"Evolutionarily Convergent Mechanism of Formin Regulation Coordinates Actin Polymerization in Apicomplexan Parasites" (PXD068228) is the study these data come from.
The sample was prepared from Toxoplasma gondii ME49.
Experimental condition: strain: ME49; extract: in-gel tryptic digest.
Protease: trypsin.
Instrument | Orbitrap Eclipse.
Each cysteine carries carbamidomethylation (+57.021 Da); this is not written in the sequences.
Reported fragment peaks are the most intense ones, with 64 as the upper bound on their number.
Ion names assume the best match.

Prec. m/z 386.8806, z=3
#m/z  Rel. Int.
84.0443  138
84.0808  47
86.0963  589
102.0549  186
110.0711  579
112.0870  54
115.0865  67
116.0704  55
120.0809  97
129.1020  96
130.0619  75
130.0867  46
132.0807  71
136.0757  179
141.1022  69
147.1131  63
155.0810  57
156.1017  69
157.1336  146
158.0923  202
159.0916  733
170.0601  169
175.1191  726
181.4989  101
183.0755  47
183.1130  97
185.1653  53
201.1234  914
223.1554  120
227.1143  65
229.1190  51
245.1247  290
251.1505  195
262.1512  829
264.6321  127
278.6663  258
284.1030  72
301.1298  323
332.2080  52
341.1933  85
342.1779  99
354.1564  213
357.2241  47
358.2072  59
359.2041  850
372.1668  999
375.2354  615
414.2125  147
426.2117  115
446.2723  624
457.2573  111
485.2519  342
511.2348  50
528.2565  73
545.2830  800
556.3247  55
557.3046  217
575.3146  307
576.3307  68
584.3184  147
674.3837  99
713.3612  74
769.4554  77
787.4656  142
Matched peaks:
  84.0443 imm(E-H2O)
  86.0963 imm(L/I)
  102.0549 imm(E)
  110.0711 imm(H)
  112.0870 imm(R-NH3)
  136.0757 imm(Y)
  158.0923 y(1)-NH3
  175.1191 y(1)
  183.1130 int(LS-H2O)
  201.1234 int(LS)
  223.1554 int(HL-CO)
  229.1190 int(VE)
  245.1247 y(2)-NH3
  251.1505 int(HL)
  262.1512 y(2)
  301.1298 int(YH)
  354.1564 b(3)-H2O
  357.2241 y(3)-H2O
  358.2072 y(3)-NH3
  372.1668 b(3)
  375.2354 y(3)
  414.2125 int(YHL)
  446.2723 y(4)
  457.2573 a(4)
  485.2519 b(4)
  556.3247 a(5)
  557.3046 y(5)-H2O
  575.3146 y(5)
  584.3184 b(5)
  674.3837 y(6)
  713.3612 b(6)
  769.4554 y(7)-H2O
  787.4656 y(7)
Candidate: AYHLVEALSR (0.99)
Elemental formula: C52H83N15O15; Mass error: +0.6 ppm; Matched intensity: 67%; Backbone bonds with an ion: 7 of 9; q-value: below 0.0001; Source protein: Dynein heavy chain, cytoplasmic (TGME49_294550, S8FCG7); Precursor neutral mass: 1157.620 Da